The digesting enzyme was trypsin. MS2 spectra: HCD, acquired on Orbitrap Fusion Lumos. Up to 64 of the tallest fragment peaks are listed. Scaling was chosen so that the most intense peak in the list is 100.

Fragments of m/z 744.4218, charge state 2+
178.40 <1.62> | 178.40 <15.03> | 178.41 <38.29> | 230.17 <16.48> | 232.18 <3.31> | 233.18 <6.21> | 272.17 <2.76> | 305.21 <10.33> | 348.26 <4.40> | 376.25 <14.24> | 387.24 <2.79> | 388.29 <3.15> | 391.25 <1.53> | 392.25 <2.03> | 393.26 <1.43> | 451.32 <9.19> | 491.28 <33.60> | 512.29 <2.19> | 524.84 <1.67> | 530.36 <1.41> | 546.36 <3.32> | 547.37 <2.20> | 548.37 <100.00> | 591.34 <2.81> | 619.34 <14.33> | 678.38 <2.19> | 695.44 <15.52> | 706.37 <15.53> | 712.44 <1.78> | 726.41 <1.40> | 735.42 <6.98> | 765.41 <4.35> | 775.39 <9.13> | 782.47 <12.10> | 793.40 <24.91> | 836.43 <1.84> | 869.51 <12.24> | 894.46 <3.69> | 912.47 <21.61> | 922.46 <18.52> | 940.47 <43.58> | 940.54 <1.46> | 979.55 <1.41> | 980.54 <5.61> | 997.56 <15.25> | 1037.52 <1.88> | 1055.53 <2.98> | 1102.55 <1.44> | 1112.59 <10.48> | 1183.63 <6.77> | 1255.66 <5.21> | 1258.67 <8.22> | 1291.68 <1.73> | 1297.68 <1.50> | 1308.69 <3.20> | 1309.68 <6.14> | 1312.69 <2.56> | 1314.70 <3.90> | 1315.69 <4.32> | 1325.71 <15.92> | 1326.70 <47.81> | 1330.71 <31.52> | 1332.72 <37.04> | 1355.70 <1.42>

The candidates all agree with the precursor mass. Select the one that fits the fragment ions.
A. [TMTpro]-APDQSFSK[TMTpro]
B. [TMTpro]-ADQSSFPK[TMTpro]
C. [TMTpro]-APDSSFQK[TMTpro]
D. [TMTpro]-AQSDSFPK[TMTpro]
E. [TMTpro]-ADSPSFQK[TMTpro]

Best fit: B

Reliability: 99%
Fragment assignments: [(451.32, "y1"), (548.37, "y2"), (695.44, "y3"), (782.47, "y4"), (869.51, "y5"), (997.56, "y6"), (1112.59, "y7"), (376.25, "b1"), (491.28, "b2"), (619.34, "b3"), (706.37, "b4"), (793.40, "b5"), (940.47, "b6"), (1037.52, "b7"), (530.36, "y2-H2O"), (979.55, "y6-H2O"), (980.54, "y6-NH3"), (775.39, "b5-H2O"), (922.46, "b6-H2O"), (348.26, "a1"), (591.34, "a3"), (678.38, "a4"), (765.41, "a5"), (912.47, "a6"), (735.42, "p-H2O^2"), (305.21, "intact tag")]